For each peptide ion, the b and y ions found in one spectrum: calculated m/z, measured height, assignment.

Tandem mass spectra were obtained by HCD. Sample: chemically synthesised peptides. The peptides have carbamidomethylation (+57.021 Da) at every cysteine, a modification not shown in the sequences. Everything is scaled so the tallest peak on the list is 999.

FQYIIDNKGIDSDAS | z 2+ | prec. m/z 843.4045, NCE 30
pico 106.050 intens. 10 (y1)
pico 177.087 intens. 40 (y2)
pico 276.134 intens. 999 (b2)
pico 439.198 intens. 480 (b3)
pico 494.173 intens. 10 (y5)
pico 552.282 intens. 100 (b4)
pico 664.278 intens. 20 (y7)
pico 665.366 intens. 20 (b5)
pico 792.373 intens. 50 (y8)
pico 906.416 intens. 110 (y9)
pico 1021.443 intens. 140 (y10)
pico 1079.552 intens. 20 (b9)
pico 1134.527 intens. 200 (y11)
pico 1192.636 intens. 20 (b10)
pico 1247.611 intens. 100 (y12)
pico 1307.663 intens. 20 (b11)
pico 1410.675 intens. 140 (y13)

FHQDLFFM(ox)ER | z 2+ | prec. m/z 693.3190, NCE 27
pico 175.119 intens. 50 (y1)
pico 285.135 intens. 999 (b2)
pico 304.162 intens. 20 (y2)
pico 413.193 intens. 200 (b3)
pico 451.197 intens. 30 (y3)
pico 528.220 intens. 90 (b4)
pico 551.255 intens. 20 (y8++)
pico 598.265 intens. 90 (y4)
pico 619.785 intens. 549 (y9++)
pico 641.304 intens. 80 (b5)
pico 745.334 intens. 140 (y5)
pico 788.373 intens. 40 (b6)
pico 858.418 intens. 130 (y6)
pico 935.441 intens. 20 (b7)
pico 973.445 intens. 280 (y7)
pico 1101.503 intens. 719 (y8)

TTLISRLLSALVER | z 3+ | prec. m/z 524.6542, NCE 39
pico 175.119 intens. 230 (y1)
pico 202.119 intens. 20 (y3++)
pico 203.103 intens. 210 (b2)
pico 304.162 intens. 40 (y2)
pico 316.187 intens. 20 (b3)
pico 336.706 intens. 20 (b6++)
pico 403.230 intens. 110 (y3)
pico 516.314 intens. 100 (y4)
pico 528.824 intens. 30 (b10++)
pico 572.346 intens. 400 (y10++)
pico 587.351 intens. 80 (y5)
pico 628.888 intens. 739 (y11++)
pico 672.404 intens. 30 (b6)
pico 674.383 intens. 220 (y6)
pico 685.430 intens. 999 (y12++)
pico 735.954 intens. 160 (y13++)
pico 787.467 intens. 70 (y7)
pico 900.551 intens. 70 (y8)

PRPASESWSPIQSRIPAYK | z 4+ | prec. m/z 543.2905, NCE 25
pico 147.113 intens. 50 (y1)
pico 254.161 intens. 50 (b2)
pico 255.145 intens. 40 (b5++)
pico 310.176 intens. 20 (y2)
pico 319.666 intens. 120 (b6++)
pico 363.182 intens. 150 (b7++)
pico 391.564 intens. 110 (y10+++)
pico 420.575 intens. 100 (y11+++)
pico 422.251 intens. 30 (b4)
pico 456.222 intens. 130 (b8++)
pico 478.266 intens. 30 (y4)
pico 481.775 intens. 20 (y8++)
pico 482.602 intens. 30 (y12+++)
pico 499.738 intens. 120 (b9++)
pico 509.283 intens. 70 (b5)
pico 511.612 intens. 20 (y13+++)
pico 527.271 intens. 20 (b14+++)
pico 538.317 intens. 30 (y9++)
pico 586.843 intens. 999 (y10++)
pico 607.316 intens. 20 (y16+++)
pico 630.359 intens. 959 (y11++)
pico 638.326 intens. 190 (b6)
pico 639.667 intens. 20 (y17+++)
pico 691.701 intens. 20 (y18+++)
pico 723.399 intens. 340 (y12++)
pico 725.358 intens. 230 (b7)
pico 766.915 intens. 190 (y13++)
pico 831.436 intens. 20 (y14++)
pico 911.437 intens. 60 (b8)
pico 962.542 intens. 20 (y8)
pico 998.469 intens. 20 (b9)

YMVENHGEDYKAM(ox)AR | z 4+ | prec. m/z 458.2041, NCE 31
pico 175.119 intens. 87 (y1)
pico 232.618 intens. 22 (y4++)
pico 246.156 intens. 87 (y2)
pico 295.111 intens. 206 (b2)
pico 296.665 intens. 239 (y5++)
pico 378.197 intens. 999 (y6++)
pico 393.191 intens. 141 (y3)
pico 398.517 intens. 76 (y10+++)
pico 435.711 intens. 119 (y7++)
pico 436.531 intens. 130 (y11+++)
pico 464.229 intens. 956 (y4)
pico 479.546 intens. 109 (y12+++)
pico 479.875 intens. 109 (b12+++)
pico 512.568 intens. 586 (y13+++)
pico 528.743 intens. 304 (y9++)
pico 556.249 intens. 185 (y14+++)
pico 592.324 intens. 185 (y5)
pico 597.272 intens. 358 (y10++)
pico 637.265 intens. 33 (b5)
pico 654.294 intens. 326 (y11++)
pico 718.815 intens. 434 (y12++)
pico 719.309 intens. 293 (b12++)
pico 755.387 intens. 76 (y6)
pico 768.349 intens. 163 (y13++)
pico 999.456 intens. 22 (y8)
pico 1056.478 intens. 130 (y9)
pico 1075.415 intens. 33 (b9)

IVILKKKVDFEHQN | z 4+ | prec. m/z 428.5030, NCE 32
pico 133.061 intens. 373 (y1)
pico 213.160 intens. 999 (b2)
pico 261.119 intens. 265 (y2)
pico 326.244 intens. 120 (b3)
pico 395.162 intens. 48 (y6++)
pico 398.178 intens. 289 (y3)
pico 462.589 intens. 132 (y11+++)
pico 484.298 intens. 24 (b12+++)
pico 500.284 intens. 229 (y12+++)
pico 508.743 intens. 48 (y8++)
pico 527.221 intens. 84 (y4)
pico 533.307 intens. 397 (y13+++)
pico 572.791 intens. 217 (y9++)
pico 636.838 intens. 373 (y10++)
pico 674.289 intens. 180 (y5)
pico 693.380 intens. 746 (y11++)
pico 749.922 intens. 132 (y12++)
pico 789.316 intens. 169 (y6)
pico 888.385 intens. 108 (y7)
pico 1016.480 intens. 156 (y8)
pico 1144.575 intens. 96 (y9)

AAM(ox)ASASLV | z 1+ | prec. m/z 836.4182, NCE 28
pico 290.117 intens. 999 (b3)
pico 361.154 intens. 621 (b4)
pico 448.186 intens. 742 (b5)
pico 519.223 intens. 500 (b6)
pico 606.255 intens. 500 (b7)
pico 719.339 intens. 297 (b8)